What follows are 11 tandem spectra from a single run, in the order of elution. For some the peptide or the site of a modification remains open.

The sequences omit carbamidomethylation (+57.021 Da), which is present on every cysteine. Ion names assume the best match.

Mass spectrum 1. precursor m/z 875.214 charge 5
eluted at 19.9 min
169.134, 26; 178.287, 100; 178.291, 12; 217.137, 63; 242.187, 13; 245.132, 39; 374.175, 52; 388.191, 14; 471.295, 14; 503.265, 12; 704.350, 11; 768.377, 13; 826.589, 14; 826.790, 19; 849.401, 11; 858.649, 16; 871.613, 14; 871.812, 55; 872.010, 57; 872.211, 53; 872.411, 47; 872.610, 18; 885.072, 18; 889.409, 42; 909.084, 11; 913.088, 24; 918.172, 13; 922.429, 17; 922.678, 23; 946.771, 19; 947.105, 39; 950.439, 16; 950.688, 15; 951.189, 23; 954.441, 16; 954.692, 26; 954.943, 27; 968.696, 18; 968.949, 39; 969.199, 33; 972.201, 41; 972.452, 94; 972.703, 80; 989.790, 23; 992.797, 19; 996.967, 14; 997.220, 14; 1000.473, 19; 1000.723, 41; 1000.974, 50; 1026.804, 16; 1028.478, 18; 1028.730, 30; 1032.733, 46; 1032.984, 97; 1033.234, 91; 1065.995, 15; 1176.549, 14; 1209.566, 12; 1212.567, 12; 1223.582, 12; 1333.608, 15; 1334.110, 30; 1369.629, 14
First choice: none found

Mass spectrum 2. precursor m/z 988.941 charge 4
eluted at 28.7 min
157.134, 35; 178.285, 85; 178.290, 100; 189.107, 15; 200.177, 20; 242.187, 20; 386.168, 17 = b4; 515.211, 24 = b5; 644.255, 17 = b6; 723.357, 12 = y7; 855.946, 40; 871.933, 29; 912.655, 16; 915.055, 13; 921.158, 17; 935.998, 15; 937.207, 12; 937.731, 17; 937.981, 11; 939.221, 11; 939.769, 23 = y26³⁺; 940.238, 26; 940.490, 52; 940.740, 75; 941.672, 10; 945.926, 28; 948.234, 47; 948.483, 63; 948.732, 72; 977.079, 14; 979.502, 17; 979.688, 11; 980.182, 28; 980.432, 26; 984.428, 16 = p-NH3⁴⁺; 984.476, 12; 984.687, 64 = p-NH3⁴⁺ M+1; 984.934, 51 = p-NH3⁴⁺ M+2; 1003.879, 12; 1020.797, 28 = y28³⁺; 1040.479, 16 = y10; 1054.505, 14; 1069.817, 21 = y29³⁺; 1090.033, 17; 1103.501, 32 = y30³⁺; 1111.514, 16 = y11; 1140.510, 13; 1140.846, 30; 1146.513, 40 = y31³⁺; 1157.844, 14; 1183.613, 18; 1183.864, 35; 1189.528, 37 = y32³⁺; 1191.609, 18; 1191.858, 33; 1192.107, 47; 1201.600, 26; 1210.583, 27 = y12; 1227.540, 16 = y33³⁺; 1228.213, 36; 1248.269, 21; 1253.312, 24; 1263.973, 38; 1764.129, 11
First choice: GDVNEETFNEAYM[+15.9949]MHTTTSPHYGIVASTETAAAMMK via the M+1 peak
Reliability: tentative
Competing matches: GDVNEETFNEAYMM[+15.9949]HTTTSPHYGIVASTETAAAMMK via the M+1 peak, tentative
The site of the modification is ambiguous.
Source protein: Inducible lysine decarboxylase (cadA, P0A9H4)
Residues: 382-417

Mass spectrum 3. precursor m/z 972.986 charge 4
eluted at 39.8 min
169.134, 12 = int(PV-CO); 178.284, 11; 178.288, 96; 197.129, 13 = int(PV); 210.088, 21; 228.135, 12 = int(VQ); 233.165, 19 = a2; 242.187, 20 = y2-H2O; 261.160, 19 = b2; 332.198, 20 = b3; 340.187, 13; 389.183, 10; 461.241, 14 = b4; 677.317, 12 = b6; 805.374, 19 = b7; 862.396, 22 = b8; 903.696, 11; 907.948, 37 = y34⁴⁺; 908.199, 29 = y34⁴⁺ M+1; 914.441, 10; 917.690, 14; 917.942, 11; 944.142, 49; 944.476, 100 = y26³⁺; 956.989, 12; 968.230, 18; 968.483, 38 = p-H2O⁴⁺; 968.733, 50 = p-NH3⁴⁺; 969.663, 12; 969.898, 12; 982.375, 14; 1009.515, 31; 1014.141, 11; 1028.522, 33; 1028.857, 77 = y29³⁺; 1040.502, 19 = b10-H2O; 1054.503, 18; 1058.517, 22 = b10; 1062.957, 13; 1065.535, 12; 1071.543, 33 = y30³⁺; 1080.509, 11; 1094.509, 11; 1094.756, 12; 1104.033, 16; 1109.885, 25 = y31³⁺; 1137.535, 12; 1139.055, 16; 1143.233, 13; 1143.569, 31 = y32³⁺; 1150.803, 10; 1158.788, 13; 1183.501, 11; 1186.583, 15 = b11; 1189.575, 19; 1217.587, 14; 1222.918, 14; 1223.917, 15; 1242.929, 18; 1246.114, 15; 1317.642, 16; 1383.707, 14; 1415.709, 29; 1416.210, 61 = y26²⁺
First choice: FLAETDQGPVQVEITAVEDDHVVVDGNHMLAGQNLK
Reliability: tentative

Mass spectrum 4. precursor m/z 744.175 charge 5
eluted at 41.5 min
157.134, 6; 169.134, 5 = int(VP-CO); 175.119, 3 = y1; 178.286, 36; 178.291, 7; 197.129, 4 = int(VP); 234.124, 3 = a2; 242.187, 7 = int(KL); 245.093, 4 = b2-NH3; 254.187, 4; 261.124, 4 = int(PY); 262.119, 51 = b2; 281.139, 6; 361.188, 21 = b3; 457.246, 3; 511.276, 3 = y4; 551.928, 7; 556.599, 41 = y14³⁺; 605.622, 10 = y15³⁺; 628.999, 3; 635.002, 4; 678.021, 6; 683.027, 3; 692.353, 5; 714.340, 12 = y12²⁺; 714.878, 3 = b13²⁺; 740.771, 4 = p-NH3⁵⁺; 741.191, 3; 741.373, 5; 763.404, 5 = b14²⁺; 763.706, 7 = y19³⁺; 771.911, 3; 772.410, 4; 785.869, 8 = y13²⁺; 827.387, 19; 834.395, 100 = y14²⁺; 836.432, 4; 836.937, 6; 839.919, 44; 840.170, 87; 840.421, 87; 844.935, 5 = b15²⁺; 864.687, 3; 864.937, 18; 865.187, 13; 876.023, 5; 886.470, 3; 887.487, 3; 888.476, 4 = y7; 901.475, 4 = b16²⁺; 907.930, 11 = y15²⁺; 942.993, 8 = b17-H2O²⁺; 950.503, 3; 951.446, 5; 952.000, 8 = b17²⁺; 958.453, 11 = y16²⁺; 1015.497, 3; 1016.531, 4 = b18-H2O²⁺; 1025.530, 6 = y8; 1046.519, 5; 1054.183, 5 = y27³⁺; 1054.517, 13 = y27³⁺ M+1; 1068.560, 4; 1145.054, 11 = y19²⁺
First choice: FNVPVSDADIEKLPYITFPE[+14.0157]GSEEHTYLHAQR
Reliability: speculative

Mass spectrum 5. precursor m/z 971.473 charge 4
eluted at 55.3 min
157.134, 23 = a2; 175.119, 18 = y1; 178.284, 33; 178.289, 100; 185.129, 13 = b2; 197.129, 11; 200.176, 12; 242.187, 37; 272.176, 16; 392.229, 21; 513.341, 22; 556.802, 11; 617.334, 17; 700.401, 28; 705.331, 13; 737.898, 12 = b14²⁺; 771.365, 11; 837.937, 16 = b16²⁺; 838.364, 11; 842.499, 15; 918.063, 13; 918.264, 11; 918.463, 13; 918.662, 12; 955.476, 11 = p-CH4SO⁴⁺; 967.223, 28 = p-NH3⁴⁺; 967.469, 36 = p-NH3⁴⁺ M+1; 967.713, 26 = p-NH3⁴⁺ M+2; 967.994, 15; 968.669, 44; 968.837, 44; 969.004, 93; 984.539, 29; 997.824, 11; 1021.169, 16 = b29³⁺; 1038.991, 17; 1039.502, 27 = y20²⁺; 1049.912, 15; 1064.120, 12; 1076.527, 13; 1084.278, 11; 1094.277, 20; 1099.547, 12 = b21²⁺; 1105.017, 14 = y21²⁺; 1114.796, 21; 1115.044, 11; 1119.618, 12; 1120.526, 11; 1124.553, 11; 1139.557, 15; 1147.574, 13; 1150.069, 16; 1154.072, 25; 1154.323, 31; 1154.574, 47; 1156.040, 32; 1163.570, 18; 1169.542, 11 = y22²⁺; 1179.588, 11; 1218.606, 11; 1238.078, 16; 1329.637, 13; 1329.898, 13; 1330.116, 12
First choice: ALLNLGHTFGHAIEAEMGYGN[+0.9840]WLHGEAVAAGM[+15.9949]VMAAR
Reliability: speculative
Competing matches: ALLNLGHTFGHAIEAEMGYGN[+0.9840]WLHGEAVAAGMVM[+15.9949]AAR, speculative
The site of the modification is ambiguous.

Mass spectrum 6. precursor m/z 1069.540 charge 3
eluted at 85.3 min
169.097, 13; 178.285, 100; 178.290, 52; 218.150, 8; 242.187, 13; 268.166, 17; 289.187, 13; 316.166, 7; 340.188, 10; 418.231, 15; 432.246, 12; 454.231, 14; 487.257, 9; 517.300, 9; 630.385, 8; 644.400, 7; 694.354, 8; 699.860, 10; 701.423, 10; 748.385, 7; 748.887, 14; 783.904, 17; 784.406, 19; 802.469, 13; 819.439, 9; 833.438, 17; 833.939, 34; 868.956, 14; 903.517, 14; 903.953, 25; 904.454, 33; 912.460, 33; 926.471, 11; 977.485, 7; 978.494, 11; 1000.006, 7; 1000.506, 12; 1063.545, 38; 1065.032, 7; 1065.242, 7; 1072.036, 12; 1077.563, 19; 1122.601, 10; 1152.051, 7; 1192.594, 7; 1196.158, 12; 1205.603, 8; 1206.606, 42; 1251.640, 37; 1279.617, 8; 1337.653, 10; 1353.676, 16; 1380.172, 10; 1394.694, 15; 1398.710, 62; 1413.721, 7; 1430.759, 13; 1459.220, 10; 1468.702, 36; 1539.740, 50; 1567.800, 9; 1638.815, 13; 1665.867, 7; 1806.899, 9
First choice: no reliable match

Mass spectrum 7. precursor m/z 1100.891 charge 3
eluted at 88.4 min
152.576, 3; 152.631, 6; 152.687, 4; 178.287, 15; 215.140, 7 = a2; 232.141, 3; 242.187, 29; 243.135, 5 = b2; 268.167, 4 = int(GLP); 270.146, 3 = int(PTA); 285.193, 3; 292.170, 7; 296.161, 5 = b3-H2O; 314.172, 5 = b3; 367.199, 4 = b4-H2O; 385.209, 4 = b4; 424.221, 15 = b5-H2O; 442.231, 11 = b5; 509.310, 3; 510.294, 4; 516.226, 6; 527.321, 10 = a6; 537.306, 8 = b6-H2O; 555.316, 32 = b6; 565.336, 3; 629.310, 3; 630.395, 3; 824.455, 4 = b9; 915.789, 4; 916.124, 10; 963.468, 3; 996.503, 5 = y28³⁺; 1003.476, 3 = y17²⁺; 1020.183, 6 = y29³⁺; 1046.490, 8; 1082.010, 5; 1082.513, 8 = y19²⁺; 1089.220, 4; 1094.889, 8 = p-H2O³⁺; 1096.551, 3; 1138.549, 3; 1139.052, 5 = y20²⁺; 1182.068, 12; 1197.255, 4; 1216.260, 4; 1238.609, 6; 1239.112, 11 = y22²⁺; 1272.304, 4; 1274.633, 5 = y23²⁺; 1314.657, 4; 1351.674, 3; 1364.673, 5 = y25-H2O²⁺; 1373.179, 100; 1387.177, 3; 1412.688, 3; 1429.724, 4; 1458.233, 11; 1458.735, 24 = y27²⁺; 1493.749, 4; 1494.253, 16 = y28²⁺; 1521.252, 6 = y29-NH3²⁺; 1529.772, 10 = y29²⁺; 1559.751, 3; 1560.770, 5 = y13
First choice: ELAAGLPTAISLASTDQTFADDLQQLLH[+15.9949]CGK
Reliability: speculative

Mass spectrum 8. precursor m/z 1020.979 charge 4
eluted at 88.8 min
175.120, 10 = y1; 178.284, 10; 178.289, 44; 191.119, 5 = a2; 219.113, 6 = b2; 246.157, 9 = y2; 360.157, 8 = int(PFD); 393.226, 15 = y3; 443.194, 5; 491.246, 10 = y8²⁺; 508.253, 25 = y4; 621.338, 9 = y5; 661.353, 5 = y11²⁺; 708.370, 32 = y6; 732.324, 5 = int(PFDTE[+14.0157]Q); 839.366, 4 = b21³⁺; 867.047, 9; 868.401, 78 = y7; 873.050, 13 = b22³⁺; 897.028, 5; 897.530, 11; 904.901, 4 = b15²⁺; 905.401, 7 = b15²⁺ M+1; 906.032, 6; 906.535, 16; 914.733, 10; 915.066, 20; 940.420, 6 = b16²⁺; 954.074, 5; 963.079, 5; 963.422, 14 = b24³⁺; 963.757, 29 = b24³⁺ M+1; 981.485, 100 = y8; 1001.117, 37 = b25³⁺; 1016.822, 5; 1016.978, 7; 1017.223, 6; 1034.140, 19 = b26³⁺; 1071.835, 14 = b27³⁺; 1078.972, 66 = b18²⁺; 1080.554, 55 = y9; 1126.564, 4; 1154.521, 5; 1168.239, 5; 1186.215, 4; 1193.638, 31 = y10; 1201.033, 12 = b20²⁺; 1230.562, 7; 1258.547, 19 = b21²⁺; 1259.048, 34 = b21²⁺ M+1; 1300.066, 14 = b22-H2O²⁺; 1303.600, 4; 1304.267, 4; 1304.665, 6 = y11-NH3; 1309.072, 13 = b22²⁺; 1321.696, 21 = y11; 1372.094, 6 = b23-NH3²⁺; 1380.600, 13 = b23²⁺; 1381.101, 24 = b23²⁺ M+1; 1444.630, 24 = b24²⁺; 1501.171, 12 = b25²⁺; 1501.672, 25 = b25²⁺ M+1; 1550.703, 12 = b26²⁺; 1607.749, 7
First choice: FALFDDERYAEAQHDAYNPFDTE[+14.0157]QLVICSLDFAR
Reliability: good
Mods: methylation on E23
Source protein: RNA polymerase-associated protein RapA (rapA, P60241)
Residues: 227-260

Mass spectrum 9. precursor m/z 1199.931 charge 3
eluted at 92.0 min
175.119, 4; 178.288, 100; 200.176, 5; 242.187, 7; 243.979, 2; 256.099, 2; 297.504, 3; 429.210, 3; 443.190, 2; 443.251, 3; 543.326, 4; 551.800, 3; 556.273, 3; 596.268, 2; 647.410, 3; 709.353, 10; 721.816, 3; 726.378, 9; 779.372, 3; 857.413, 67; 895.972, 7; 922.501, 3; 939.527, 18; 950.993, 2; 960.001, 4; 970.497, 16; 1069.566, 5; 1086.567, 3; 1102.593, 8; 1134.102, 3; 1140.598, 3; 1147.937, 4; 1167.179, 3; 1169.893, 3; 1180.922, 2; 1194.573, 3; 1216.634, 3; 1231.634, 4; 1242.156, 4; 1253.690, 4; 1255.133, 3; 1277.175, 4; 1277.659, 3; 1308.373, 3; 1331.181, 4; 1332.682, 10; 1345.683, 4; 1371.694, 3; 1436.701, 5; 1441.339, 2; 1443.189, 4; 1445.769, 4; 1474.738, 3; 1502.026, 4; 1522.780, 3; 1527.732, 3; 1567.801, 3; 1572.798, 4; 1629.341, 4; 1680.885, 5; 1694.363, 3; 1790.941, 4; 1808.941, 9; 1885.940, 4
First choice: not identified

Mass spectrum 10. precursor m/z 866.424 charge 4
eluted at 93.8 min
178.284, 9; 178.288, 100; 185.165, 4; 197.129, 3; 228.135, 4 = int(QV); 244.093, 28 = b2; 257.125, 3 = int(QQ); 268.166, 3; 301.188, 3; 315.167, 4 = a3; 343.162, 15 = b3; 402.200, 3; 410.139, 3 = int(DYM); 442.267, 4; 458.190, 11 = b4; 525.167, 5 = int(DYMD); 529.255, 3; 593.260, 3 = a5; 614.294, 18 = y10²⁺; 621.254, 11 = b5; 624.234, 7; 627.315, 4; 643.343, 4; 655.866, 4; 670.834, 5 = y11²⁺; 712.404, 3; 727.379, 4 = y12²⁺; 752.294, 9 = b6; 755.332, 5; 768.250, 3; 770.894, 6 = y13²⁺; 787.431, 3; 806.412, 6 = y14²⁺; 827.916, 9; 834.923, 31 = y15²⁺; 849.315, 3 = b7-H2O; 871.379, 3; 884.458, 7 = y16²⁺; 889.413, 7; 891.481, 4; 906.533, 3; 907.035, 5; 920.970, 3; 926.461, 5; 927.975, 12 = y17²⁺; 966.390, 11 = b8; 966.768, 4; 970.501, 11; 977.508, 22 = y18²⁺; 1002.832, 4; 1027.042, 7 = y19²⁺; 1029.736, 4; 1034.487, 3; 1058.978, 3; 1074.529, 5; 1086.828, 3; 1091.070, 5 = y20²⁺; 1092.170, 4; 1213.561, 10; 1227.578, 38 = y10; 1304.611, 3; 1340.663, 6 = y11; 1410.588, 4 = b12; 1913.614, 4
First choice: DQVDYMDVSTQQVVSVGASLIPFLE[+14.0157]HDDANR
Reliability: tentative
Competing matches: DQVDYMDVSTQQVVSVGASLIPFLEHD[+14.0157]DANR, speculative; DQVDYMDVSTQQVVSVGASLIPFLEHDD[+14.0157]ANR, speculative
The site of the modification is ambiguous.
Source protein: DNA-directed RNA polymerase subunit beta (rpoB, P0A8V4)
Residues: 648-678

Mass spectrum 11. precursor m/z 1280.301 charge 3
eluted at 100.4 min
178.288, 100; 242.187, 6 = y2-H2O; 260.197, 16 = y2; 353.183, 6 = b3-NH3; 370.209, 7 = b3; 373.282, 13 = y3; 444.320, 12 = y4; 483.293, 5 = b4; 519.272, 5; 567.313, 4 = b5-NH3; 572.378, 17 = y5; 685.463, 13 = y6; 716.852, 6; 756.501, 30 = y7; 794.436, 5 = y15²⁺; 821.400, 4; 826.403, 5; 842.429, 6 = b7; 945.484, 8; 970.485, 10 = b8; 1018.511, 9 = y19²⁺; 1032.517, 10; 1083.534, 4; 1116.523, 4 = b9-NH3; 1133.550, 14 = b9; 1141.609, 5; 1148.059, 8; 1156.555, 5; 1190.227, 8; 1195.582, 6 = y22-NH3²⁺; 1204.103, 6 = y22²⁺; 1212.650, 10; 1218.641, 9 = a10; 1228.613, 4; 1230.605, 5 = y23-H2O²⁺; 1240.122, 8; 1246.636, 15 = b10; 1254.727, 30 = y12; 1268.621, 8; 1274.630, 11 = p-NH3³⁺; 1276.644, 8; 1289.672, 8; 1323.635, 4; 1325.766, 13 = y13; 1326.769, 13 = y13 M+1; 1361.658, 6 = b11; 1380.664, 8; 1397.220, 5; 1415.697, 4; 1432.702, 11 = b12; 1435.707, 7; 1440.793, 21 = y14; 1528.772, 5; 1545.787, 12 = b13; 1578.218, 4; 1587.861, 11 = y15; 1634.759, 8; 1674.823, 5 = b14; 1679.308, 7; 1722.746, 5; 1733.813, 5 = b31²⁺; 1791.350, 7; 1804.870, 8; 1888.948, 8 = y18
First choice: QQILTEEQYLDALEEFGDEFDAKMGAE[-18.0106]AIQALLK
Reliability: tentative

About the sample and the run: The sample was obtained from Escherichia coli. Sample conditions: fraction: peptide SEC fraction 5. For digestion, trypsin was used. Instrument and fragmentation method: Orbitrap Fusion Lumos, HCD.